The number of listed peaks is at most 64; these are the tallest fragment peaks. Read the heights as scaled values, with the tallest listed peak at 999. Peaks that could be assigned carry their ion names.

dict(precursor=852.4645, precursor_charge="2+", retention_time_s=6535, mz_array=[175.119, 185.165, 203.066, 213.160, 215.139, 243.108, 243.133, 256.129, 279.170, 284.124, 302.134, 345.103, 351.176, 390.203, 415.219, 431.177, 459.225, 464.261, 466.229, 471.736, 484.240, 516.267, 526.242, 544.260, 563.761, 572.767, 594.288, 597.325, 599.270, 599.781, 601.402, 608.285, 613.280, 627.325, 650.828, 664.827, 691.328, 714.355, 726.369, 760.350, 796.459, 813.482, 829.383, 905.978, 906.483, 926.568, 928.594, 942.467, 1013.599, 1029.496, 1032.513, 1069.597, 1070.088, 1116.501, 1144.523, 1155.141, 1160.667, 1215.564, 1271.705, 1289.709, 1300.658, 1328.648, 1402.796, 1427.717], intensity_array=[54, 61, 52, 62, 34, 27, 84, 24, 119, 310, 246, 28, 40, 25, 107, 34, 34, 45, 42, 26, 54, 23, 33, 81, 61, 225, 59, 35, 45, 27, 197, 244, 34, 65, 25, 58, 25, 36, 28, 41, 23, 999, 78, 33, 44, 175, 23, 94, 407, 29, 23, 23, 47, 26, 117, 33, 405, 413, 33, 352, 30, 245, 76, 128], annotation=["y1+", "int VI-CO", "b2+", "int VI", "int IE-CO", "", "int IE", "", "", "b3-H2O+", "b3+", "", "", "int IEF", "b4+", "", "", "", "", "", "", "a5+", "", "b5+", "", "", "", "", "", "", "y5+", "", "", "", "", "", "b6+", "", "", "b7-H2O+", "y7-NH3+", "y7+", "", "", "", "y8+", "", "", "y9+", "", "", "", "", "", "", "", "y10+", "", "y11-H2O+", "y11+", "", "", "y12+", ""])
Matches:
#1 DSVIEFSIPDSLLIR (0.99)
Error: +0.2 ppm | Protein: Adenylate kinase 2, mitochondrial (AK2, P54819) | Residues: 123-137 | Protein's organism: Homo sapiens | Order taken from the database: D1-S2, P9-D10, S11-I14

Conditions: The sample derives from Homo sapiens. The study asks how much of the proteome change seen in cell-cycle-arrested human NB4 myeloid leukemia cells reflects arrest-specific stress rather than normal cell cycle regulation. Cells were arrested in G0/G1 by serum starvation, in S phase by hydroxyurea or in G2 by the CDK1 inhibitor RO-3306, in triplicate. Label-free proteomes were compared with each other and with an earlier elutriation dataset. Sample conditions: strain: NB4; material: cells; medium: RPMI-1640; method: label-free nanoLC-MS/MS, Q Exactive, Top10 HCD. Spectra were acquired by HCD fragmentation.